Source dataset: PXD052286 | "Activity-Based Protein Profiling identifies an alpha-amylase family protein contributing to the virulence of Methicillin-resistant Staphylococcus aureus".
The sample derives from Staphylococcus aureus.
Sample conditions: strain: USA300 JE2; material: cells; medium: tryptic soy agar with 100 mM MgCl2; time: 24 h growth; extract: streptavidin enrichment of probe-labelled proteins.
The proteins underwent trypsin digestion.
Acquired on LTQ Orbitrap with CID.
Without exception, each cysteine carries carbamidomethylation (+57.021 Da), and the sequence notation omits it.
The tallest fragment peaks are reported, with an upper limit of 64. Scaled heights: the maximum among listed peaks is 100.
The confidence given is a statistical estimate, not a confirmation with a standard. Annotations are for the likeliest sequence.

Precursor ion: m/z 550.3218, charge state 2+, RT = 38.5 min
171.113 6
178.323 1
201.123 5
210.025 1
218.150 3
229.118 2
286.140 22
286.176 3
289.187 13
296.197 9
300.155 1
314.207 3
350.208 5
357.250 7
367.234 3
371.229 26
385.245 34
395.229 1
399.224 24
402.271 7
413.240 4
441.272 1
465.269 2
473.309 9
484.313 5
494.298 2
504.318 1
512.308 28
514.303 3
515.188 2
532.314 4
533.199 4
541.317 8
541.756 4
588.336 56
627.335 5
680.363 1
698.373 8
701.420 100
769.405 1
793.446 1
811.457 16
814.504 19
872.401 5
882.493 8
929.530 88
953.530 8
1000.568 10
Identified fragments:
y2	218.150
y3	289.187
y4	402.271
y5	473.309
y6	588.336
y7	701.420
y8	814.504
y9	929.530
y9²⁺	465.269
y10	1000.568
b2	171.113
b3	286.140
b4	399.224
b5	512.308
b6	627.335
b7	698.373
b8	811.457
b9	882.493
b10	953.530
y2-NH3	201.123
y4-NH3	385.245
b5-H2O	494.298
b7-H2O	680.363
b8-H2O	793.446
a4	371.229
a5	484.313
precursor-H2O²⁺	541.317
int DI	229.118
int ADI	300.155
int ADIL	413.240
Call: VADILDAIAAK
How sure: 0.99
Modified residues: none
Calculated mass: 1098.6285 Da
Mass error: +0.5 ppm
Protein match: 6-phosphogluconate dehydrogenase, decarboxylating (gnd, Q931R3)
Taxon: Staphylococcus aureus
Order not fixed by the main ion series: none